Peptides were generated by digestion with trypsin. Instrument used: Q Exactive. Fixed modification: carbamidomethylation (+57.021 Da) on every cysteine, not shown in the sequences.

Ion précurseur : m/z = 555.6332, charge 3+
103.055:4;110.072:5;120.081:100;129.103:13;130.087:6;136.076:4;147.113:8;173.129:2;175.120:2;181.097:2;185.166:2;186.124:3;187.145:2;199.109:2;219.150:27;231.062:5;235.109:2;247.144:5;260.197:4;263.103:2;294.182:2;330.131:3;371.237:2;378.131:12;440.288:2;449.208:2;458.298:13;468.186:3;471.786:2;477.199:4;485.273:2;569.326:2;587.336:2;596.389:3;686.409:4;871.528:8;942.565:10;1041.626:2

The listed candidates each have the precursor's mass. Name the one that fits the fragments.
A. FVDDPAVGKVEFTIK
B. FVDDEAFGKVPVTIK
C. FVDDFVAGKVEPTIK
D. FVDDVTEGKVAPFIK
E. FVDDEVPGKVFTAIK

Answer: C
Matched b and y ions per candidate: 4 for A, 4 for B, 11 for C, 4 for D and 4 for E.

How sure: 99%
What each peak is:
120.08	Imm-F
129.10	y1-18
130.09	y1-17
147.11	y1
181.10	internal PT-18
186.12	internal GK
199.11	internal PT
219.15	a2
231.06	internal DD
235.11	internal DF-28
247.14	b2
260.20	y2
263.10	internal DF
330.13	internal VDD
378.13	internal DDF
440.29	y4-18
458.30	y4
471.79	y9^2
477.20	b4
569.33	y5-18
587.34	y5
686.41	y6
871.53	y8
942.57	y9
1041.63	y10